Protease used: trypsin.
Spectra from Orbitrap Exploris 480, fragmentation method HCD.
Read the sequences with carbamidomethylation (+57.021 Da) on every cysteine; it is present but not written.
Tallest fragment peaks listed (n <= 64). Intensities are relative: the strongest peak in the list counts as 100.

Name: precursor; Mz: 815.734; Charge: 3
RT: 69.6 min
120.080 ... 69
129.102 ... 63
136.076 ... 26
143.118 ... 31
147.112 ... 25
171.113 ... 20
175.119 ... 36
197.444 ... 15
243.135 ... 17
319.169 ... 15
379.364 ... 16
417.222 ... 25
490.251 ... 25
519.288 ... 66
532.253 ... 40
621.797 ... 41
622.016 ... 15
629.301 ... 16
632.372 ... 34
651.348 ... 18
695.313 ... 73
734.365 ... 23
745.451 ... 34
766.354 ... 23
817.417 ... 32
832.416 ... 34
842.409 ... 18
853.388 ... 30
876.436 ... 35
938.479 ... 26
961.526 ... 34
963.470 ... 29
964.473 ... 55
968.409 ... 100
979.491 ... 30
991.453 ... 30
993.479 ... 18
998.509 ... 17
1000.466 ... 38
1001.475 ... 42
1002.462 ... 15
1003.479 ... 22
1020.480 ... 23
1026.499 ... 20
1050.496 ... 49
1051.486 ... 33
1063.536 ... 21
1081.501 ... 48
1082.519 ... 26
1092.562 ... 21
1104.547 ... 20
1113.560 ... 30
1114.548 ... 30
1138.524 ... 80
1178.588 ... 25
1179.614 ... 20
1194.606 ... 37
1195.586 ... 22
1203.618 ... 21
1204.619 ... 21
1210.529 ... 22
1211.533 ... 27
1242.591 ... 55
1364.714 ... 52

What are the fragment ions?
968.409: y8, 1138.524: y10, 695.313: y5, 1364.714: b12, 1081.501: b9, 532.253: y4, 1194.606: b10, 175.119: y1, 853.388: y7, 136.076: imm Y, 417.222: y3, 766.354: y6, 1020.480: y18-NH3 2+, 651.348: b5

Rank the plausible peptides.
1. KYPYVEVN(deam)SILGIDSAYDQNR, highly likely

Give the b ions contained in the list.
b5, b9, b10 and b12.